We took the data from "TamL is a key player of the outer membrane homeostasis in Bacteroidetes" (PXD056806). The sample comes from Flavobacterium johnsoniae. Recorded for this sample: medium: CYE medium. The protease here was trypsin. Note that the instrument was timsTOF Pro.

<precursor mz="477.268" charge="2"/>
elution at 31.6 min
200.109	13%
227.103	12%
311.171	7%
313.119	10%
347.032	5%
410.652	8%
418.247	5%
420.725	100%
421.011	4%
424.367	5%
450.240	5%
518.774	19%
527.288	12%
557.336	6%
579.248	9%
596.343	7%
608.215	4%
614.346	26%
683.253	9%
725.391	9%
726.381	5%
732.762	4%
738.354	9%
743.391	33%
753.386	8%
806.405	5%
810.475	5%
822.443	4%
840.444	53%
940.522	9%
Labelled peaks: {"y6+": 614.346, "y7+ +E": 743.391, "y8+ +P": 840.444, "y8++": 420.725, "y6-H2O+": 596.343, "PE internal": 227.103}
Ranking:
* IPEGPLAEK, probability 0.99
Monoisotopic mass: 952.5229 Da
Bonds covered: 3 of 8
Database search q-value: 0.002
Protein match: succinate dehydrogenase (SAMN05444388_104260, A0A1M5MQF8)
Residues: 6-14
Neutral mass: 952.521 Da
Residues whose order the peaks leave open: G4-K9